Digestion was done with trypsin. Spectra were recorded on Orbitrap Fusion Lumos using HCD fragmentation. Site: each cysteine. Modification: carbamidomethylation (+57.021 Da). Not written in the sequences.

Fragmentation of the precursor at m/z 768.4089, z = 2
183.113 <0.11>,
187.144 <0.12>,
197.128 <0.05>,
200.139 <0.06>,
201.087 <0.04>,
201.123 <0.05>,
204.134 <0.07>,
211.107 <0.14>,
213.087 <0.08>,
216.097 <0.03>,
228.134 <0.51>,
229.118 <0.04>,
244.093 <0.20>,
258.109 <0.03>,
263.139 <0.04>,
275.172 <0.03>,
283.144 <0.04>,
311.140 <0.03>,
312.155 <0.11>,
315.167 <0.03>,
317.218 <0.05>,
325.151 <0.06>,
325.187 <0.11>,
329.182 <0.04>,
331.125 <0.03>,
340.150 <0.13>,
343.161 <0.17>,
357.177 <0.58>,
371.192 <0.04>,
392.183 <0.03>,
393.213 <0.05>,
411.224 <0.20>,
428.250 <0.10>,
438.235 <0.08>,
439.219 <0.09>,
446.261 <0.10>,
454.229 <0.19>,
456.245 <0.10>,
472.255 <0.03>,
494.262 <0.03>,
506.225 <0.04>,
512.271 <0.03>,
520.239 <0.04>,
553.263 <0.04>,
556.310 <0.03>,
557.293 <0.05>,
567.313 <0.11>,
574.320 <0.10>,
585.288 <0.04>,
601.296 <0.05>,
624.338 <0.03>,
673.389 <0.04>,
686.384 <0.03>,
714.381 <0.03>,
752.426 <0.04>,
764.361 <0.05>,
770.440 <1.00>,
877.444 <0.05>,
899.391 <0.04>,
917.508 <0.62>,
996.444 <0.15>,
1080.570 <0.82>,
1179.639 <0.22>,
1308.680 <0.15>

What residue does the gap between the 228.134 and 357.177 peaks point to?
The gap equals 129.043 and corresponds to glutamate (E), which has a residue mass of 129.043.

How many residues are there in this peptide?
It has 13 residues.

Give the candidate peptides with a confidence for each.
LNEVYFPVQELGK
Probability correct: 99%

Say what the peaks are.
204.134	y2
317.218	y3
446.261	y4
574.320	y5
673.389	y6
770.440	y7
917.508	y8
1080.570	y9
1179.639	y10
1308.680	y11
228.134	b2
357.177	b3
456.245	b4
428.250	y4-H2O
556.310	y5-H2O
557.293	y5-NH3
752.426	y7-H2O
211.107	b2-NH3
340.150	b3-NH3
438.235	b4-H2O
439.219	b4-NH3
601.296	b5-H2O
200.139	a2
329.182	a3
197.128	int(PV)
201.123	int(EV-CO)
216.097	int(NE-CO)
229.118	int(EV)
244.093	int(NE)
258.109	int(QE)
263.139	int(VY)
283.144	int(YF-CO)
311.140	int(YF)
325.151	int(NEV-H2O)
325.187	int(PVQ)
343.161	int(NEV)
371.192	int(QEL)
392.183	int(EVY)
454.229	int(PVQE)
472.255	int(FPVQ)
506.225	int(NEVY)
567.313	int(PVQEL)
624.338	int(PVQELG)

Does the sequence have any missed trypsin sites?
No missed cleavages.

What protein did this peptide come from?
Uncharacterized protein (CTHT_0070440, G0SHL3, Chaetomium thermophilum), residues 235 to 247.

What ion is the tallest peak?
m/z 770.440 is y7: the last 7 residues (PVQELGK), charge 1+.

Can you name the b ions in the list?
b2, b3 and b4.